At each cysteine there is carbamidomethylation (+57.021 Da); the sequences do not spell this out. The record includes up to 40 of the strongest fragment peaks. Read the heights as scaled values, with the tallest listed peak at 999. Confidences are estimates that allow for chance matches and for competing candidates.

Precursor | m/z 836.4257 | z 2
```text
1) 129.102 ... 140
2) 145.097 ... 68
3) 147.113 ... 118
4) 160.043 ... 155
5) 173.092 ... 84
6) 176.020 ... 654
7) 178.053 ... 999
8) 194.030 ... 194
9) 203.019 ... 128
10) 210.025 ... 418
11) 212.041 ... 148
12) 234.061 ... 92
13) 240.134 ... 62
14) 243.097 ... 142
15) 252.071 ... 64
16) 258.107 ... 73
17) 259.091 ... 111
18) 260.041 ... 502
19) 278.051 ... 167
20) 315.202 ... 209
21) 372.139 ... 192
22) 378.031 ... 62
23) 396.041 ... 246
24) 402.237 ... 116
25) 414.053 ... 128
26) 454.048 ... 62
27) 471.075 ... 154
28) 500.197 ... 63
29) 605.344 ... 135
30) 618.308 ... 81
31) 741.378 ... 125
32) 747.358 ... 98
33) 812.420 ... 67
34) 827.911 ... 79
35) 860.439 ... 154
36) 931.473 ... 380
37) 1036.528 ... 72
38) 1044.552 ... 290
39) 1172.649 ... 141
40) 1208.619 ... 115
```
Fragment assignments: y_1-H2O at 129.102, y_1 at 147.113, b_2 at 243.097, y_3 at 315.202, b_3 at 372.139, y_4 at 402.237, b_4 at 500.197, y_6 at 618.308, b_6 at 741.378, y_7 at 747.358, b_7 at 812.420, prec-NH3^2+ at 827.911, y_8 at 860.439, y_9 at 931.473, b_9-H2O at 1036.528, y_10 at 1044.552, y_11 at 1172.649
Assignment: [+42.0106]-AEEQKIALESESPAK
Chance of being right: 99%
Modifications: acetylation on the N-terminus
Formula: C71H118N18O28
Calculated mass: 1670.8363 Da
Precursor mass error: +0.3 ppm
Explained intensity: 34%
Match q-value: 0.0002
Measured neutral mass: 1670.837 Da

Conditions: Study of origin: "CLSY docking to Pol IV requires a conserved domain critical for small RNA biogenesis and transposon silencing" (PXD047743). Sampled organism(s): Arabidopsis thaliana. The enzyme used for digestion was trypsin. These spectra were measured on Q Exactive.